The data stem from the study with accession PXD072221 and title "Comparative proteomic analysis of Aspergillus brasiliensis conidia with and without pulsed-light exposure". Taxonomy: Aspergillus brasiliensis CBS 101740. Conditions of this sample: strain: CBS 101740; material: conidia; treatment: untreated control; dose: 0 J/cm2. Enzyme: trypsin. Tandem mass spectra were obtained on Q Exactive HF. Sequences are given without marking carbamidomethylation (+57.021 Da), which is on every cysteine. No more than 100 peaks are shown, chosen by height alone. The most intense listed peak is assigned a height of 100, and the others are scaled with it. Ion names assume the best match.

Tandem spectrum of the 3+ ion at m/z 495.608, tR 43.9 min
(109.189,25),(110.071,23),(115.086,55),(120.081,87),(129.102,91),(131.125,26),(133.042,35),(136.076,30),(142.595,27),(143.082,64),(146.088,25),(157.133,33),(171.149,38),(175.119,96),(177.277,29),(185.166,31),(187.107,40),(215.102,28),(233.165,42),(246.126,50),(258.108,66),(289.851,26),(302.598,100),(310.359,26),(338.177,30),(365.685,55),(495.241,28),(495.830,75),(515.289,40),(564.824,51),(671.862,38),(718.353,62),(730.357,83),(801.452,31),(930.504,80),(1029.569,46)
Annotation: 801.452 -> y8+, 930.504 -> y9+, 1029.569 -> y10+, 515.289 -> y10++, 564.824 -> y11++, 143.082 -> b2+, 258.108 -> b3+, 129.102 -> y1-H2O+, 187.107 -> y2-NH3+, 115.086 -> a2+
Putative IDs:
* AADVVVEEIRAAGGK: strong, 90%
Modified residues: none
Calculated mass: 1483.7995 Da
Intensity explained: 33%
Protein: Peroxisomal hydratase-dehydrogenase-epimerase (ASPBRDRAFT_36029, A0A1L9UYQ0)
Location: 53-67
Observed mass: 1483.802 Da
Residues whose order the peaks leave open: E8-K15